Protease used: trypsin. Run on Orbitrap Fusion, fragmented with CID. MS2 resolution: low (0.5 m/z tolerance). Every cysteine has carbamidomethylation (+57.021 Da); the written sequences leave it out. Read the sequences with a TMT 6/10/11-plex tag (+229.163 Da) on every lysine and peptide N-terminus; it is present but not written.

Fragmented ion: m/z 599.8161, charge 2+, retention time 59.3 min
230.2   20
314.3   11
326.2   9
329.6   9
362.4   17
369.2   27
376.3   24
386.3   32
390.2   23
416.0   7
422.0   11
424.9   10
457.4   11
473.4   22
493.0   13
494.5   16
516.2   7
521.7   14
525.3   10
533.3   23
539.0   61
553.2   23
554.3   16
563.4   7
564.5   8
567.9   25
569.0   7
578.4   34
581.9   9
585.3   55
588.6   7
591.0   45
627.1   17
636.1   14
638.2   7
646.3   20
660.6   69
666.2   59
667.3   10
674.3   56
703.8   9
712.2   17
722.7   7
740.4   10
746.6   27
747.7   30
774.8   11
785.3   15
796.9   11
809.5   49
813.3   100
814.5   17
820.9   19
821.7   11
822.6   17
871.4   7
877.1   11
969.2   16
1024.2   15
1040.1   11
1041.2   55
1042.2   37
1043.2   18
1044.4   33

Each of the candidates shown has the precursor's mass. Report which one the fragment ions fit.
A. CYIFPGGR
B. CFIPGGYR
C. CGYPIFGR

CYIFPGGR (A).

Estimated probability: 0.99
Marked peaks: 362.4 is a_1, 369.2 is y_4-NH3, 386.3 is y_4, 390.2 is b_1, 516.2 is y_5-NH3, 525.3 is a_2, 533.3 is y_5, 553.2 is b_2, 591.0 is prec-H2O++, 638.2 is a_3, 646.3 is y_6, 666.2 is b_3, 667.3 is b_3 iso1, 809.5 is y_7, 813.3 is b_4